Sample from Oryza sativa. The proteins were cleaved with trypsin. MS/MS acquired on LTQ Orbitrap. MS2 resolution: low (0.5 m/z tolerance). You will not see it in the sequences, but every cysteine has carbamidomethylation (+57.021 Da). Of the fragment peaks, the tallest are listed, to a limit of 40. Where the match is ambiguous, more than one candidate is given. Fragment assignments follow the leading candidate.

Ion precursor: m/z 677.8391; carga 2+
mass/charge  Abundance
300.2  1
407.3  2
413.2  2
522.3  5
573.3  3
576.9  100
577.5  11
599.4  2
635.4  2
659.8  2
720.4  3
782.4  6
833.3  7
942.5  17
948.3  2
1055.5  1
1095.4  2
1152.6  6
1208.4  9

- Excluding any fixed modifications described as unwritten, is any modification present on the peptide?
  None.

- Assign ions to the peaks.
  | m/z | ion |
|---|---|
| 407.3 | y3 +FIK |
| 522.3 | y4 +D |
| 782.4 | y6 +FL |
| 942.5 | y7 +C |
| 1152.6 | y9 +PI |
| 576.9 | y9²⁺ |
| 300.2 | b3 +SDP |
| 413.2 | b4 +I |
| 573.3 | b5 +C |
| 720.4 | b6 +F |
| 833.3 | b7 +L |
| 948.3 | b8 +D |
| 1095.4 | b9 +F |
| 1208.4 | b10 +I |

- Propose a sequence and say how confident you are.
  * SDPICFLDFIK (0.99)

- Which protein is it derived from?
  UvrD-like helicase ATP-binding domain-containing protein (OsJ_16025, B9FCA3), residues 391 to 401 (not unique: other genes encoding it, 2).